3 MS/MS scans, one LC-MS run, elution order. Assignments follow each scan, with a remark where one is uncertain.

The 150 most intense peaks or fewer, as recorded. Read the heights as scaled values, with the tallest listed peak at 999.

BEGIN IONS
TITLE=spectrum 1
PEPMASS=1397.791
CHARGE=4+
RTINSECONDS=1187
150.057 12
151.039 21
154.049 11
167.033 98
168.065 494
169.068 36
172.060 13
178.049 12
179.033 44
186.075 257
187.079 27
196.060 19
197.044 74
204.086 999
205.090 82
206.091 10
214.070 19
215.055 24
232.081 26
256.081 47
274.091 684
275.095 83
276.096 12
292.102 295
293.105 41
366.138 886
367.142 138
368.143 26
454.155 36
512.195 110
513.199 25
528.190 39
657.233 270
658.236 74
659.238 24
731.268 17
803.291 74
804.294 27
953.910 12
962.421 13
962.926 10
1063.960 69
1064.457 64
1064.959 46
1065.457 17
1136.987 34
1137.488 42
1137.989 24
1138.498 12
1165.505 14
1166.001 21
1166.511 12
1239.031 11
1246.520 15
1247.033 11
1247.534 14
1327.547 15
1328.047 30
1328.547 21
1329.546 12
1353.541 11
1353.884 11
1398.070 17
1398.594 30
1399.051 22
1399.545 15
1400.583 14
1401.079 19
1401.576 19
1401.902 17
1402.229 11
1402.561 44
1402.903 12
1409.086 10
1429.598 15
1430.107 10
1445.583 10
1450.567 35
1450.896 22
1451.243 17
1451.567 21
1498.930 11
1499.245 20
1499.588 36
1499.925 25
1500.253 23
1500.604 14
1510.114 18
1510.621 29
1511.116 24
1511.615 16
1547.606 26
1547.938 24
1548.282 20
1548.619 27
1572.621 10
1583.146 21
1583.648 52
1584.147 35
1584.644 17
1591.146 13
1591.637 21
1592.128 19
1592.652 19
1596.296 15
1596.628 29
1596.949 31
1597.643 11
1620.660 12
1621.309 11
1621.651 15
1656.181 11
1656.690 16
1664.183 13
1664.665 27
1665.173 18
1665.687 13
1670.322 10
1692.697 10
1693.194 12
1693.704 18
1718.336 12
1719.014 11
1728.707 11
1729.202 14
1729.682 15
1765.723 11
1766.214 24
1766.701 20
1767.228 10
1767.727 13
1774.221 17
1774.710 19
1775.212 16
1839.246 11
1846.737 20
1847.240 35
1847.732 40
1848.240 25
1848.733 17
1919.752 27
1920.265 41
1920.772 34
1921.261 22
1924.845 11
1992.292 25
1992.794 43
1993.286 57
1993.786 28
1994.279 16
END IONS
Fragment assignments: -
Match: no confident match

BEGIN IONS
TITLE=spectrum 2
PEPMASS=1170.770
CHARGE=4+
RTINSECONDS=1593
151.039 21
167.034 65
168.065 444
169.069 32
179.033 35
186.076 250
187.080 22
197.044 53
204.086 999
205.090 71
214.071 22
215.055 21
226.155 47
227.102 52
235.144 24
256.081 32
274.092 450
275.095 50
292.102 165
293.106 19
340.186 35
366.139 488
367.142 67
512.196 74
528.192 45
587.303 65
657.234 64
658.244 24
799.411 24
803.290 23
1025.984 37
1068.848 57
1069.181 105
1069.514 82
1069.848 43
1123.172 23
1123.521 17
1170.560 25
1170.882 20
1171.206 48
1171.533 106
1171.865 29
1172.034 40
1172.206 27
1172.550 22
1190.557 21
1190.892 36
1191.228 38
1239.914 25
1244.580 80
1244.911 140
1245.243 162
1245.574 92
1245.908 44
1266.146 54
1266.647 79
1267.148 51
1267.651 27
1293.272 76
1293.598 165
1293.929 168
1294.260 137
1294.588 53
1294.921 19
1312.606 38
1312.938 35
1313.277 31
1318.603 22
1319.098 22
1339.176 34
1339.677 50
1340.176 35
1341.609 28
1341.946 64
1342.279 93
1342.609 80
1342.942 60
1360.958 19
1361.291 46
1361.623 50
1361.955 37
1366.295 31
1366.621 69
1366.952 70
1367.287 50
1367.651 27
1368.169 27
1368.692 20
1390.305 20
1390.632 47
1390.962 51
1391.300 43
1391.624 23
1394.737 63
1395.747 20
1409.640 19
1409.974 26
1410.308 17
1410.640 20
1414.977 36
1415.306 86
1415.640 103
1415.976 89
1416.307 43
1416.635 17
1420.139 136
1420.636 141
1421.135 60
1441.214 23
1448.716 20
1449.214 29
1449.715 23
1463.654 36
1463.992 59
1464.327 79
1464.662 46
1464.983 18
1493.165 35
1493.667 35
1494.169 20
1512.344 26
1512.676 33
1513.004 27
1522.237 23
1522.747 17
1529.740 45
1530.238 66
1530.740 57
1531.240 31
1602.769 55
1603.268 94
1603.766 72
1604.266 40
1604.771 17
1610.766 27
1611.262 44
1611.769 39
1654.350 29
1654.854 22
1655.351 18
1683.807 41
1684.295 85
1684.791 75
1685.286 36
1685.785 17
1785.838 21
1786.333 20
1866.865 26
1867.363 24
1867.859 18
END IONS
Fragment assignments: -
Match: unidentified

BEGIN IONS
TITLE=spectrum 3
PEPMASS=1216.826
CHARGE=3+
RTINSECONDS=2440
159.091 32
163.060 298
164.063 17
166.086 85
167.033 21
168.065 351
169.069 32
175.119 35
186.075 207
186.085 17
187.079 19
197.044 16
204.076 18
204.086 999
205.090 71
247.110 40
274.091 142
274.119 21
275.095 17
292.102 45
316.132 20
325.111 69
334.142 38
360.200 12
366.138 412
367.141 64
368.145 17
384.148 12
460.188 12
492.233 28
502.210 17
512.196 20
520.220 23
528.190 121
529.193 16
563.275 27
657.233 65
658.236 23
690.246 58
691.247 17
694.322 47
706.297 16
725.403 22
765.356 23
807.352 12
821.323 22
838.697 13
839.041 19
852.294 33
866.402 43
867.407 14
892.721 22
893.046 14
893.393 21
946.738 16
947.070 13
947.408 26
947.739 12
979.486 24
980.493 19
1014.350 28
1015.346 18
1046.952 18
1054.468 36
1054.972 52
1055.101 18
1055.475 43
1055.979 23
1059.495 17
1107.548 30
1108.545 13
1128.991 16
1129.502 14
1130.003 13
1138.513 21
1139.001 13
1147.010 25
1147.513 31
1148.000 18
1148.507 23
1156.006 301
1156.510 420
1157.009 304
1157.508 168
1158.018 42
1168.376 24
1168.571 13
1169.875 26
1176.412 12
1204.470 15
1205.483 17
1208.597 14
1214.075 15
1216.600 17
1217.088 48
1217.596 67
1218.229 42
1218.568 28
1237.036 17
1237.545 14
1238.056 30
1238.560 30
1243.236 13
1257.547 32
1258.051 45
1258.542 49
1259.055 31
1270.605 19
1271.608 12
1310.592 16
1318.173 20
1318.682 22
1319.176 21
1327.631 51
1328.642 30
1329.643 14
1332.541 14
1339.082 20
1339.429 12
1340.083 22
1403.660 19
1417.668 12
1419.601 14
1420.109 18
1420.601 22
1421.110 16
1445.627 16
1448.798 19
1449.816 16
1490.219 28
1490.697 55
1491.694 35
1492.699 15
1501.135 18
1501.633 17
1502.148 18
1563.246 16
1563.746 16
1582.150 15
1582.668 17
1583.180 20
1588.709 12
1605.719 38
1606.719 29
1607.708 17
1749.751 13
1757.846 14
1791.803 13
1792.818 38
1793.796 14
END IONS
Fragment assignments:
ion	m/z
y1 +R	175.119
y3 +AN	360.200
y13	1588.709
b2 +VM[Oxidation]	247.110
b3 +S	334.142
b4 +W	520.220
b5 +W	706.297
b6 +D	821.323
b9 +YGY	1204.470
b10 +Q	1332.541
b11 +I	1445.627
b3-H2O	316.132
b4-H2O	502.210
HexNAc-2H2O oxonium	168.065
HexNAc-H2O oxonium	186.075
HexNAc oxonium	204.086
HexHexNAc oxonium	366.138
Hex2HexNAc oxonium	528.190
Y2 3+	838.697
Y3 3+	892.721
Y4 3+	946.738
Y0 2+	1054.468
Y1 2+	1156.006
Y2 2+	1257.547
Y4 2+	1419.601
internal AN	186.085
internal SW	274.119
Imm-W	159.091
HexNAc-2H2O oxonium 13C	169.069
HexNAc-H2O oxonium 13C	187.079
HexNAc oxonium 13C	205.090
HexHexNAc oxonium 13C	367.141
HexHexNAc oxonium 13C2	368.145
Hex2HexNAc oxonium 13C	529.193
Y4 3+ 13C	947.070
Y4 3+ 13C2	947.408
Y4 3+ 13C3	947.739
Y0 2+ 13C	1054.972
Y0 2+ 13C2	1055.475
Y0 2+ 13C3	1055.979
Y1 2+ 13C	1156.510
Y1 2+ 13C2	1157.009
Y1 2+ 13C3	1157.508
b9 13C	1205.483
Y2 2+ 13C	1258.051
Y2 2+ 13C2	1258.542
Y2 2+ 13C3	1259.055
Y4 2+ 13C	1420.109
Y4 2+ 13C2	1420.601
Y4 2+ 13C3	1421.110
Match: VM[Oxidation]SWWDYGYQITAMANR carrying about 1541 Da of N-glycan of unsettled composition
Reliability: fairly confident
Could also be: none found

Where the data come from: The digesting enzyme was trypsin. The data were collected using HCD fragmentation.